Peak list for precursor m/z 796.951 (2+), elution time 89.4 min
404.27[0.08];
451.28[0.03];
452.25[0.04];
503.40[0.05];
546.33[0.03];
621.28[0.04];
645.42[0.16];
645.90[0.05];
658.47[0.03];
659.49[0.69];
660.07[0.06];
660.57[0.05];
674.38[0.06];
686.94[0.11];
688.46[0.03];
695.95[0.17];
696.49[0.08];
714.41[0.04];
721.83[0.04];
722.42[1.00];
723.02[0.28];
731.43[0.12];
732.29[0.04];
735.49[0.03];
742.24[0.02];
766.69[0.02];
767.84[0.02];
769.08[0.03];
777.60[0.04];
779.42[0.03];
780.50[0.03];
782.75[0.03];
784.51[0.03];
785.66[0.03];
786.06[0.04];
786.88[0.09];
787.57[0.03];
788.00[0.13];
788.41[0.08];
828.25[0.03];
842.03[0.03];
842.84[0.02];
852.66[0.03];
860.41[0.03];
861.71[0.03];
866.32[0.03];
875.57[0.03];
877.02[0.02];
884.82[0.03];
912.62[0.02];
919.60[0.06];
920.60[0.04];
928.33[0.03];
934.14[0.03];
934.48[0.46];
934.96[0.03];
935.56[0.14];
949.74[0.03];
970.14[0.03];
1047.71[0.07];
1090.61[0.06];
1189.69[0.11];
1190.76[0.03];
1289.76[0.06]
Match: (+304.21)-VVGVPYQGNATAL (prob. 99%)
Theoretical neutral mass: 1591.8894 Da; Explained intensity: 35%; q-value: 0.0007; Peptide ends: one end was not made by the enzyme
Fragment assignments: 659.49 -> b4, 934.48 -> y9, 788.00 -> p-H2O(2+), 1189.69 -> y12, 404.27 -> b1, 1047.71 -> b7, 919.60 -> b6, 674.38 -> y7, 1090.61 -> y11, 1289.76 -> b10, 503.40 -> b2, 920.60 -> b6 isotope, 546.33 -> y6

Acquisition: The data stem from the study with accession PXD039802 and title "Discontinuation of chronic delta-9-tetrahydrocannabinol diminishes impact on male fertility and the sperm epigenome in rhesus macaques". The origin of the sample is Macaca mulatta. Sample conditions: run type: fraction series; material: seminal fluid; mixed conditions: pre-THC, moderate THC, heavy THC and post-discontinuation samples plus pooled reference. Peptides were generated by digestion with trypsin. Recorded on Orbitrap Fusion. Fragment masses are of low resolution, good to about 0.5 m/z.